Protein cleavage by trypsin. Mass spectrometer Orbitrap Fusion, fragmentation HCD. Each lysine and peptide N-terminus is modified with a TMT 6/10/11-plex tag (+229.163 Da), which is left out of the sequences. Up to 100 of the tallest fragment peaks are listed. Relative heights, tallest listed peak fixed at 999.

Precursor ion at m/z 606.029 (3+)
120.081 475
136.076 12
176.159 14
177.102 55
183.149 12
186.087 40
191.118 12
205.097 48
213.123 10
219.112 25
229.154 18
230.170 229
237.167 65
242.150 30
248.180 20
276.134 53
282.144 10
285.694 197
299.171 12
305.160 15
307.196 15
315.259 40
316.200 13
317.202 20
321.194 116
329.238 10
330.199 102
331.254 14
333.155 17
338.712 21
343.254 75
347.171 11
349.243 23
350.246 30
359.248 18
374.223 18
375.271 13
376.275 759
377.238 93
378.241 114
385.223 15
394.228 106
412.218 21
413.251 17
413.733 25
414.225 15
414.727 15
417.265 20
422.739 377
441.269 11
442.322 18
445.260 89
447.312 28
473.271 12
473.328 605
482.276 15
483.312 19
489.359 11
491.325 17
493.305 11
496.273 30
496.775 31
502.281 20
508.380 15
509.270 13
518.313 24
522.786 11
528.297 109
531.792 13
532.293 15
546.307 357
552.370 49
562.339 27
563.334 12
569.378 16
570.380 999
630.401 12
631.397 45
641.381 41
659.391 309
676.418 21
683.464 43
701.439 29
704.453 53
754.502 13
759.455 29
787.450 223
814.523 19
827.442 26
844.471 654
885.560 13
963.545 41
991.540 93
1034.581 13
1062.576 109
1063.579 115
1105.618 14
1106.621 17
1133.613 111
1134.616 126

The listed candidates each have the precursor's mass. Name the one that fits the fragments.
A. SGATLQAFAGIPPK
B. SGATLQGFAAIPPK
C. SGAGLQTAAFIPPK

Answer: B

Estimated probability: 99%
Annotated peaks:
570.380 → y3+
376.275 → y1+
844.471 → b7+
473.328 → y2+
120.081 → imm F
546.307 → b4+
659.391 → b5+
230.170 → whole tag
787.450 → b6+
285.694 → y3++
1134.616 → b10+ 13C
1063.579 → b9+ 13C
1133.613 → b10+
528.297 → b4-H2O+
1062.576 → b9+
991.540 → b8+
445.260 → b3+
237.167 → y2++
177.102 → internal GF-CO
276.134 → internal GFA
552.370 → y3-H2O+
205.097 → internal GF
631.397 → a5+
683.464 → y4+
641.381 → b5-H2O+
963.545 → a8+
186.087 → internal QG
242.150 → internal LQ
759.455 → a6+
827.442 → b7-NH3+
219.112 → internal FA
518.313 → a4+
417.265 → a3+
317.202 → b1+
374.223 → b2+
359.248 → y1-NH3+
333.155 → internal QGF
1106.621 → a10+ 13C
1105.618 → a10+
754.502 → y5+
1034.581 → a9+
299.171 → internal LQG
191.118 → internal FA-CO
347.171 → internal GFAA